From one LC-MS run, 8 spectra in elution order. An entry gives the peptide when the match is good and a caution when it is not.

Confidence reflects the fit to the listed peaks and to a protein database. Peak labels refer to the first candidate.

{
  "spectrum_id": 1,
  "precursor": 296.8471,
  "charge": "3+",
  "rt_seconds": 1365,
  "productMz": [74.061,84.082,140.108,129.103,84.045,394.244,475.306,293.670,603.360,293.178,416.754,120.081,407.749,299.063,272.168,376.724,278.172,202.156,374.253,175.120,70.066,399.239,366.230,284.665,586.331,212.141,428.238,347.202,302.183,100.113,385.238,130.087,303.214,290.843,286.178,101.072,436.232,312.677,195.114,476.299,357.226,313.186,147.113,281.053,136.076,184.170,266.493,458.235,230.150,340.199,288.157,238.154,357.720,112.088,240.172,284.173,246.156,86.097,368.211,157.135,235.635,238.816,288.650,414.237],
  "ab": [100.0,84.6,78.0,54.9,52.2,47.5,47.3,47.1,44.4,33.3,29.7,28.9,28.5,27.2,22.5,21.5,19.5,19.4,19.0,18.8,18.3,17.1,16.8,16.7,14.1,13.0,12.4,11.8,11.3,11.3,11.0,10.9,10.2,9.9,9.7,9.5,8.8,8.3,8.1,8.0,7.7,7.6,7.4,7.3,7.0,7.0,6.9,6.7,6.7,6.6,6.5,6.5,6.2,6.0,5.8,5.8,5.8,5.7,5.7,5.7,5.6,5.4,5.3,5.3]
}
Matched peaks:
- y1^2+, 74.061
- immonium Q-NH3, 84.045
- immonium K-NH3, 84.082
- immonium Q, 101.072
- immonium R-NH3, 112.088
- y1-H2O, 129.103
- y1-NH3, 130.087
- y1, 147.113
- y4^2+, 238.154
- b2, 286.178
- parent-H2O^3+, 290.843
- y5-H2O^2+, 293.178
- y5-NH3^2+, 293.670
- y5^2+, 302.183
- y2, 303.214
- y3-NH3, 357.226
- y3, 374.253
- y6-H2O^2+, 385.238
- y6^2+, 394.244
- b3, 414.237
- y4, 475.306
- y5-NH3, 586.331
- y5, 603.360
Potential peptides:
* TK(+56.03)QTARK | 0.85

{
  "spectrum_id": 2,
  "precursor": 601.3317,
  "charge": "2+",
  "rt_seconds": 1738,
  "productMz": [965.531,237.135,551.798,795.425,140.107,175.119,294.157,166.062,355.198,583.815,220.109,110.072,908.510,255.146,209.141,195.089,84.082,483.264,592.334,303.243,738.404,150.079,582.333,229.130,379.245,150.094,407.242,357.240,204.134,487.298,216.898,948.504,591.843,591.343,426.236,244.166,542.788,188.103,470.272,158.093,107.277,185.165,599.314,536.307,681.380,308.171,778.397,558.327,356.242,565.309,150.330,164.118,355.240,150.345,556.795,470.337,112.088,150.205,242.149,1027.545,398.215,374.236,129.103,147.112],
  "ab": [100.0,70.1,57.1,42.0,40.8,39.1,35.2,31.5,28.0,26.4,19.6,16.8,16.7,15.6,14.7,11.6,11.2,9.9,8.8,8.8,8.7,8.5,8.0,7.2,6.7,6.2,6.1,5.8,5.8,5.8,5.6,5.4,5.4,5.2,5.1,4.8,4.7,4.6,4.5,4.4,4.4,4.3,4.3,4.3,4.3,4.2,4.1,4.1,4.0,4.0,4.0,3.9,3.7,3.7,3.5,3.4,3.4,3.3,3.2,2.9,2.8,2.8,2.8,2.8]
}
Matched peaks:
- immonium H, 110.072
- immonium R-NH3, 112.088
- y1-NH3, 158.093
- y1, 175.119
- internal-HG, 195.089
- a2, 209.141
- b2, 237.135
- b3, 294.157
- internal-HGI, 308.171
- a4, 379.245
- y7^2+, 398.215
- b4, 407.242
- y3-NH3, 470.272
- y9^2+, 483.264
- y3, 487.298
- y10^2+, 551.798
- y5, 681.380
- y6, 738.404
- y7-NH3, 778.397
- y7, 795.425
- y8, 908.510
- y9-NH3, 948.504
- y9, 965.531
- b10, 1027.545
Potential peptides:
* VHGIGGGHK(+56.03)QR | 0.90

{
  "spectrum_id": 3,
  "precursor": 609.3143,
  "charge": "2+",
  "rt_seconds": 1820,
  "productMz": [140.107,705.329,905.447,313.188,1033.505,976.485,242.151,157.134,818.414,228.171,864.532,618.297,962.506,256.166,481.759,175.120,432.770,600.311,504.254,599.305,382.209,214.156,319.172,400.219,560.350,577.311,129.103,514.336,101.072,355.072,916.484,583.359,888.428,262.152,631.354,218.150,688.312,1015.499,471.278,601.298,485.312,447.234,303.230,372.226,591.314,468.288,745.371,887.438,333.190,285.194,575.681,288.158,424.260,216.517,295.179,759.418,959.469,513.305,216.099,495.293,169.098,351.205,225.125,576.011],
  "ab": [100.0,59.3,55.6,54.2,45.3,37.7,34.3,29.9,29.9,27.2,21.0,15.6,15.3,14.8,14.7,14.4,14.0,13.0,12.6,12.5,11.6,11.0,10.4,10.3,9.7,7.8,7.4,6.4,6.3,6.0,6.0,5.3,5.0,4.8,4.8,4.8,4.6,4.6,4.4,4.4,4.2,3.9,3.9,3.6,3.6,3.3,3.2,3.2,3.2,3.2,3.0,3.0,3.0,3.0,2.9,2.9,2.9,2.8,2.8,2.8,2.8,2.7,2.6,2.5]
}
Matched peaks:
- immonium Q, 101.072
- a1, 157.134
- y1, 175.120
- a2, 214.156
- internal-GAS, 216.099
- b2-NH3, 225.125
- b2, 242.151
- y2, 262.152
- a3, 285.194
- internal-SLS, 288.158
- b3-H2O, 295.179
- b3, 313.188
- y3, 319.172
- a4, 372.226
- b4-H2O, 382.209
- b4, 400.219
- y4, 447.234
- a5, 485.312
- b5-H2O, 495.293
- y5, 504.254
- b5, 513.305
- parent-H2O^2+, 600.311
- y6, 618.297
- y7, 705.329
- y8, 818.414
- y9-H2O, 887.438
- y9-NH3, 888.428
- y9, 905.447
- y10, 976.485
- y11-H2O, 1015.499
- y11, 1033.505
Potential peptides:
* K(+56.03)GASLSNGQGSR | 0.80
* (+56.03)-KGASLSNGQGSR | 0.10
Localization is not certain.

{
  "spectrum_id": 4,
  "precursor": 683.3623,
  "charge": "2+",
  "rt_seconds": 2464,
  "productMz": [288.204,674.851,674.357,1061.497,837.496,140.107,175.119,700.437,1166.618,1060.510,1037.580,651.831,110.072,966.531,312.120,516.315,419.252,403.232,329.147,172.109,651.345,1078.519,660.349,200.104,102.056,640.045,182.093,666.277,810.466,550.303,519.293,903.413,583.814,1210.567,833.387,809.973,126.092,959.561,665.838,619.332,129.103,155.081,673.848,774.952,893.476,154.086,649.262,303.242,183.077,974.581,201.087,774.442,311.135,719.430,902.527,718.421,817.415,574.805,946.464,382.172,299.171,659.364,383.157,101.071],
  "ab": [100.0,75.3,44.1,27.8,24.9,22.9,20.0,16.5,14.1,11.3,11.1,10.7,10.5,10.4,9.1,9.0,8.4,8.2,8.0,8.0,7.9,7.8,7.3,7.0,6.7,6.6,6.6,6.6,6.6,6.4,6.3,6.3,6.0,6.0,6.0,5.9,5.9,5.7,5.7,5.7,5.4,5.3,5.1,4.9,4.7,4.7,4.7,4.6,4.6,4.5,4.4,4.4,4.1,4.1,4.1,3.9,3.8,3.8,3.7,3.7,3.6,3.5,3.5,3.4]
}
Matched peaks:
- a1, 101.071
- immonium E, 102.056
- immonium H, 110.072
- a2, 172.109
- y1, 175.119
- b2-H2O, 182.093
- b2-NH3, 183.077
- b2, 200.104
- internal-AE, 201.087
- y2, 288.204
- b3-H2O, 311.135
- b3-NH3, 312.120
- b3, 329.147
- b4-H2O, 382.172
- b4-NH3, 383.157
- y3, 403.232
- y6^2+, 419.252
- y4, 516.315
- y8^2+, 519.293
- internal-HK(+56.03)ID, 550.303
- y9-H2O^2+, 574.805
- y9^2+, 583.814
- y10^2+, 619.332
- b6-NH3, 649.262
- parent-H2O^2+, 674.357
- parent-NH3^2+, 674.851
- y5, 700.437
- b7-NH3, 833.387
- y6, 837.496
- b8-NH3, 946.464
- y7, 966.531
- y8, 1037.580
- b9-H2O, 1060.510
- b9-NH3, 1061.497
- b9, 1078.519
- y9, 1166.618
Potential peptides:
* QAEAEHK(+56.03)IDLR | 0.90

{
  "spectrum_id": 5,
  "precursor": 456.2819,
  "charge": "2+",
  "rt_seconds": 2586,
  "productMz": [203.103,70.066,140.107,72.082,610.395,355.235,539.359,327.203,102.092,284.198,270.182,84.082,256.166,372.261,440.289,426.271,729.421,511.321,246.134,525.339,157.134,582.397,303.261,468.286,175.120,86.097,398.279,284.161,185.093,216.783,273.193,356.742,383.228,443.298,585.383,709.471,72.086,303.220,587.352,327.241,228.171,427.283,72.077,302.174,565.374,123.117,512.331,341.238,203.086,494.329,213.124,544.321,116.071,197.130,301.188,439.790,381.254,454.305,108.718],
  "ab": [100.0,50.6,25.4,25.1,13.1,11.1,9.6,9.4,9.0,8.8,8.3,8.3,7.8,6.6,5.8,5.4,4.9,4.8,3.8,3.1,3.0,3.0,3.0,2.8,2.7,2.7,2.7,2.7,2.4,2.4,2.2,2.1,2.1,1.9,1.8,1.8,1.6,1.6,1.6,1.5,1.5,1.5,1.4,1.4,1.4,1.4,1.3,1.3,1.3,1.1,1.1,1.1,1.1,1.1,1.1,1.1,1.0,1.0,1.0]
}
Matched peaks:
- immonium P, 70.066
- immonium V, 72.082
- y2-H2O, 185.093
- internal-VP, 197.130
- y2, 203.103
- internal-K(+56.03)A-CO, 228.171
- internal-K(+56.03)A, 256.166
- b4^2+, 270.182
- y3-H2O, 284.161
- b2, 284.198
- y3, 302.174
- internal-AK(+56.03)A, 327.203
- a3, 327.241
- b3, 355.235
- internal-AK(+56.03)AV, 426.271
- internal-K(+56.03)AK(+56.03), 440.289
- b4, 539.359
- a5, 582.397
- b5, 610.395
- b6, 709.471
Potential peptides:
* VK(+56.03)AK(+56.03)AVPS | 0.90

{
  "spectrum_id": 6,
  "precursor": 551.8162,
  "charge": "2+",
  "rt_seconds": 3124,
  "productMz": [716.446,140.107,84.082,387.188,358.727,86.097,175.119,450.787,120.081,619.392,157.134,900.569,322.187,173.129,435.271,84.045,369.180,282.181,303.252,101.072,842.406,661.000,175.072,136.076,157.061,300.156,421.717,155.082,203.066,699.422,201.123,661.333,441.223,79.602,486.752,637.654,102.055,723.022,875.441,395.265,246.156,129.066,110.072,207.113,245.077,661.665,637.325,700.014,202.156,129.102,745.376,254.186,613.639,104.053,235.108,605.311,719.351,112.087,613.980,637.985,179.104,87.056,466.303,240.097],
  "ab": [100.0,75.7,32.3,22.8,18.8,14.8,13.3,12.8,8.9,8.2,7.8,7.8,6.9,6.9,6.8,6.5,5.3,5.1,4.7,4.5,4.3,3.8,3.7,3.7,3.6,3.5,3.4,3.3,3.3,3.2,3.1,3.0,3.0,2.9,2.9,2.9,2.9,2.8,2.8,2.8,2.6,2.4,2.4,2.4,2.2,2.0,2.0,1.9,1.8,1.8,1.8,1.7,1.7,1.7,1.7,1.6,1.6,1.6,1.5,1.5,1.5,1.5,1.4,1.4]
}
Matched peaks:
- immonium L/I, 86.097
- immonium R-NH3, 112.087
- immonium F, 120.081
- a2, 175.072
- y1, 175.119
- b2, 203.066
- internal-K(+56.03)P-CO, 254.186
- internal-K(+56.03)P, 282.181
- internal-DK(+56.03), 300.156
- y2, 322.187
- y5^2+, 358.727
- b3-H2O, 369.180
- b3, 387.188
- internal-PK(+56.03)L, 395.265
- y3, 435.271
- y6^2+, 450.787
- internal-K(+56.03)PK(+56.03), 466.303
- y4, 619.392
- y5-NH3, 699.422
- y5, 716.446
- y6, 900.569
Potential peptides:
* SDK(+56.03)PK(+56.03)LFR | 0.90

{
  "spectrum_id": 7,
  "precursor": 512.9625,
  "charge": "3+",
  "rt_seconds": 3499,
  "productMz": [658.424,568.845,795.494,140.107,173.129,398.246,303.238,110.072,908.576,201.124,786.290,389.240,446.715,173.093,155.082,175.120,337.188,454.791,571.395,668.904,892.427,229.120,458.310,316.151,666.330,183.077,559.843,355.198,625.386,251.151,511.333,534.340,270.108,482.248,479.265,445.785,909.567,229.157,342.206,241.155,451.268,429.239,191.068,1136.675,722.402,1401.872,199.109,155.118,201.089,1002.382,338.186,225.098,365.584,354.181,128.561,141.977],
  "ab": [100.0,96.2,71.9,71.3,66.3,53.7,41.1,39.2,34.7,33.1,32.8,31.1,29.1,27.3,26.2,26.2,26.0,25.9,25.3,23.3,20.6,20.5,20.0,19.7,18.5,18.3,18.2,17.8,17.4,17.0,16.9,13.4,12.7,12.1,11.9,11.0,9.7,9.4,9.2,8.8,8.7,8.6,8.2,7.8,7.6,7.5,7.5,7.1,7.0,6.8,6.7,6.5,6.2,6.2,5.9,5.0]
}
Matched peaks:
- immonium H, 110.072
- a2, 173.093
- internal-SI-CO, 173.129
- y1, 175.120
- b2-H2O, 183.077
- b2, 201.089
- internal-SI, 201.124
- internal-HS, 225.098
- internal-ID, 229.120
- internal-LH, 251.151
- b3-H2O, 270.108
- internal-SID, 316.151
- internal-LHS, 338.186
- internal-IDI, 342.206
- y6-H2O^2+, 389.240
- y6^2+, 398.246
- internal-SIDI, 429.239
- y7-H2O^2+, 445.785
- internal-ILHS, 451.268
- y7^2+, 454.791
- y3, 458.310
- internal-DILH, 479.265
- y8^2+, 511.333
- y9-H2O^2+, 559.843
- y9^2+, 568.845
- y4, 571.395
- y10^2+, 625.386
- y5, 658.424
- y11^2+, 668.904
- y6, 795.494
- y7, 908.576
- y9, 1136.675
Potential peptides:
* EASIDILHSIVK(+56.03)R | 0.85

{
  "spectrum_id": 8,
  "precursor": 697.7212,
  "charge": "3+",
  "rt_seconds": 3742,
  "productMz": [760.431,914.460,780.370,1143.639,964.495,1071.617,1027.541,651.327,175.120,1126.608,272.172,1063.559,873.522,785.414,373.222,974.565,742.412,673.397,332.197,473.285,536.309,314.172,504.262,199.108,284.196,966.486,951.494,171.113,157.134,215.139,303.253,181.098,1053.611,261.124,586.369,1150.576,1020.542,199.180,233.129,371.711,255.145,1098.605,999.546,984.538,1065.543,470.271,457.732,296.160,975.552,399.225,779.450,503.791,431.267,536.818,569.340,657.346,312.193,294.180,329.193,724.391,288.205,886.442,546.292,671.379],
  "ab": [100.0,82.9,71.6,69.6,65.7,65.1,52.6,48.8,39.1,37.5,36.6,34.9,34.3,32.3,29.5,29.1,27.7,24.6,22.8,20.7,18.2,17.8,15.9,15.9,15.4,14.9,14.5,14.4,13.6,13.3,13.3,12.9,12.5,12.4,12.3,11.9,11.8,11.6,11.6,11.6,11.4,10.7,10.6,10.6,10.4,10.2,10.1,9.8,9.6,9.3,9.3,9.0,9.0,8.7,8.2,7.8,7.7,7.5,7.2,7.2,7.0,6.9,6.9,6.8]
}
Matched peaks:
- y1, 175.120
- internal-LTP-H2O, 294.180
- internal-LTP, 312.193
- b2, 332.197
- b6-H2O^2+, 371.711
- internal-K(+56.03)VD, 399.225
- b3, 431.267
- y3, 473.285
- y9^2+, 536.309
- b4, 546.292
- y4-NH3, 569.340
- y4, 586.369
- y5, 673.397
- b6-H2O, 742.412
- b6, 760.431
- y7, 873.522
- y8, 974.565
- b8, 1020.542
- y9-H2O, 1053.611
- y9, 1071.617
Potential peptides:
* FK(+56.03)VDLTPYPTISSINK(+56.03)R | 0.90

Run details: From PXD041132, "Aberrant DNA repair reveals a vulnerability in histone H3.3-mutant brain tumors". Source organism: Homo sapiens. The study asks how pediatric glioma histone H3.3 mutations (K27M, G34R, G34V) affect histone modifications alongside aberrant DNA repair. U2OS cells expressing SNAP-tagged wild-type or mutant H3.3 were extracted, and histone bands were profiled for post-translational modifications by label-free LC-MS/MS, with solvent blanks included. Recorded for this sample: strain: U2OS; material: cells (histone gel bands from total extract). The protease used was trypsin. These are HCD spectra acquired on Q Exactive HF.